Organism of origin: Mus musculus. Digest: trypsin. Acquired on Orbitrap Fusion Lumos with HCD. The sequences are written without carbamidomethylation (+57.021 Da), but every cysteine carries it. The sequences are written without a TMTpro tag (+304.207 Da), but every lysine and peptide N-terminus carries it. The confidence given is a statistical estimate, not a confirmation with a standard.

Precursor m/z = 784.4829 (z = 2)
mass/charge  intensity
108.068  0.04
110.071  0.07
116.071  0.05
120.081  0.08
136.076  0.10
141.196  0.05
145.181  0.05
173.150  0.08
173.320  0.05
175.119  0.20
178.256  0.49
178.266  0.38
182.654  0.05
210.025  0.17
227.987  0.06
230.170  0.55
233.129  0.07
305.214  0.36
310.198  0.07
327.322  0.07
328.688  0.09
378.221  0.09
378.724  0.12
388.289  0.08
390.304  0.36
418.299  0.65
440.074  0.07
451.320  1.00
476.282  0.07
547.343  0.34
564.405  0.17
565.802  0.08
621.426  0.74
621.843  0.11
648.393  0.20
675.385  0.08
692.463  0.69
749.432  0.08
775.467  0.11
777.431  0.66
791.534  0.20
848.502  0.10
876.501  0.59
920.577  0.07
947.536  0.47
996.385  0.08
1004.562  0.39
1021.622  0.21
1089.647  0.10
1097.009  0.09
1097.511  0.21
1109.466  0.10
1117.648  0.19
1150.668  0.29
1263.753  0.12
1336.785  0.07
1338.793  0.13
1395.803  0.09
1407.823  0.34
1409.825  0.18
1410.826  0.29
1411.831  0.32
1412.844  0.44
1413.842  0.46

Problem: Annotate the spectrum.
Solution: 451.320 (y1 +K), 564.405 (y2 +L), 621.426 (y3 +G), 692.463 (y4 +A), 791.534 (y5 +V), 920.577 (y6 +E), 1021.622 (y7 +T), 1150.668 (y8 +E), 418.299 (b1 +I), 547.343 (b2 +E), 648.393 (b3 +T), 777.431 (b4 +E), 876.501 (b5 +V), 947.536 (b6 +A), 1004.562 (b7 +G), 1117.648 (b8 +L), 390.304 (a1), 848.502 (a5), 1089.647 (a8), 775.467 (precursor-H2O^2), 305.214 (intact tag)

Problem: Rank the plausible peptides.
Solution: IETEVAGLK [almost certain, 99%]

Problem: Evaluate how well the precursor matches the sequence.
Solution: +2.2 ppm, based on a calculated m/z of 784.4812.